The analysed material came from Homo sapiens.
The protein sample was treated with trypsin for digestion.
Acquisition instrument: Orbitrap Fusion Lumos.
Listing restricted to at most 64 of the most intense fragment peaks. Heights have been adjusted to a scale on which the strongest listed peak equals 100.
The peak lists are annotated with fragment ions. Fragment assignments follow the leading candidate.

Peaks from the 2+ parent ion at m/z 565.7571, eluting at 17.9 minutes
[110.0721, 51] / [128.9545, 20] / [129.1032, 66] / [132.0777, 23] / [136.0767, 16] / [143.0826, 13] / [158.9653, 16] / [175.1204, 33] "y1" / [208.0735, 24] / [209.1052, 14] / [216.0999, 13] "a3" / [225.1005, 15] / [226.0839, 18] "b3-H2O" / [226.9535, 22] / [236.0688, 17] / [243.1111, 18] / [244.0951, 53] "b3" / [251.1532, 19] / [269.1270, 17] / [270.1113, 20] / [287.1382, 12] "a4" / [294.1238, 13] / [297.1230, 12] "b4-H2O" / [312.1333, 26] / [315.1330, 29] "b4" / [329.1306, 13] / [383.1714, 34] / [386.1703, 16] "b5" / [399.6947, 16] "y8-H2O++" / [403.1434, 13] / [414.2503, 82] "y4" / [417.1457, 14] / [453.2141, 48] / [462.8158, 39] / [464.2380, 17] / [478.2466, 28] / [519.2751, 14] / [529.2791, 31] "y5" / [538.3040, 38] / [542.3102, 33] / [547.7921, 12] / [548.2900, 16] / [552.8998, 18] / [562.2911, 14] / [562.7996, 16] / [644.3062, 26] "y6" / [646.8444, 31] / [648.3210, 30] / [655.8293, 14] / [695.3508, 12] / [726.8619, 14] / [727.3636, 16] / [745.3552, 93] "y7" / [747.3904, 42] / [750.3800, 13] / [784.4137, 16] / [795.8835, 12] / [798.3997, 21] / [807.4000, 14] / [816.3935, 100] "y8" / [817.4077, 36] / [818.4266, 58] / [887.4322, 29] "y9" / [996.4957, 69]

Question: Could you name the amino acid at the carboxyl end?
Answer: That is arginine (R).

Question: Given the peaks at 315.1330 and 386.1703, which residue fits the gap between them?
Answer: The gap is 71.0373, which matches alanine (A), residue mass 71.0371.

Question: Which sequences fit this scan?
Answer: GDAAATDDPAAR
How sure: confident, 99%
Next best: none
Likely co-fragmented peptide: SSHAVELAC(+57.02)R, 2+, precursor 565.27. Ions: b3 312.1333, b4 383.1714, y4 519.2751, y5 648.3210, y6 747.3904, y7 818.4266